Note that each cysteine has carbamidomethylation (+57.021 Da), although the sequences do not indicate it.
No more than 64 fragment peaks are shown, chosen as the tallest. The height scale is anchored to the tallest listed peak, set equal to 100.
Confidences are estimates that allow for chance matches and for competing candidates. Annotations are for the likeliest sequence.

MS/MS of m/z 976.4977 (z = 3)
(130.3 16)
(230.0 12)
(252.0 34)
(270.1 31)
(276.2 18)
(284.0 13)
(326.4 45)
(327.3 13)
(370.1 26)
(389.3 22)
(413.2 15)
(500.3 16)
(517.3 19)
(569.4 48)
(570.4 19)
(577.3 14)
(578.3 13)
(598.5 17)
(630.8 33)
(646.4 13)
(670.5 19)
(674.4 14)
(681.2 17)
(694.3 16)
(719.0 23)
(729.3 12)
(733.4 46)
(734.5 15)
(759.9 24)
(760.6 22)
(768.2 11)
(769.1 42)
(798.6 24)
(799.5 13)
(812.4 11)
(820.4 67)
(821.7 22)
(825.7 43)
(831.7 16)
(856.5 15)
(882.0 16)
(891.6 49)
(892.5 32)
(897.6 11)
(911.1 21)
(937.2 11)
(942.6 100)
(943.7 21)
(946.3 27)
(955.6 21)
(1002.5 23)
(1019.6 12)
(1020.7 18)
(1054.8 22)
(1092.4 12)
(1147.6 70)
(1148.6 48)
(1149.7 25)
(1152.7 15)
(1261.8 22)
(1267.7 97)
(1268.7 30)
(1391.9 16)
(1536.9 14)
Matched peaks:
y2: 276.2
y3: 389.3
y4-17: 500.3
y4: 517.3
b5: 569.4
b5 isotope: 570.4
y12^2: 630.8
y5: 646.4
b6: 670.5
y6: 733.4
y6 isotope: 734.5
b15-18^2: 759.9
b15^2: 769.1
b7: 798.6
b7 isotope: 799.5
y7: 820.4
b16-18^2: 825.7
b9: 942.6
b9 isotope: 943.7
y9-17: 1002.5
y9: 1019.6
b21^2: 1054.8
y11: 1147.6
y11 isotope: 1148.6
b11: 1152.7
b12: 1267.7
b12 isotope: 1268.7
b15: 1536.9
Top candidate: RVEAITQGSPLDPATMIGAQASSEQLEK, 99%
Modifications: none | Elemental formula: C123H207N35O45S | Theoretical neutral mass: 2926.4706 Da | Mass error: +0.2 ppm | Explained intensity: 57% | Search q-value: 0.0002 | Protein: Aldehyde dehydrogenase (aldA, A0A1S1P1Q5) | Position in protein: 325-352 | Precursor neutral mass: 2926.471 Da | Order not fixed by the main ion series: R1-I5, G8-S9, P10-L11, P13-T15, G18-A19, Q20-A21, E27-K28

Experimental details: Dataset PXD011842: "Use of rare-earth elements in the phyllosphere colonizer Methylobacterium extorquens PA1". Biological source: Methylorubrum extorquens PA1. Experimental condition: strain: PA1; material: bacterial cells. Proteolysis: trypsin. Instrument: Orbitrap Fusion, HCD. Expect fragment mass errors of up to 0.5 m/z.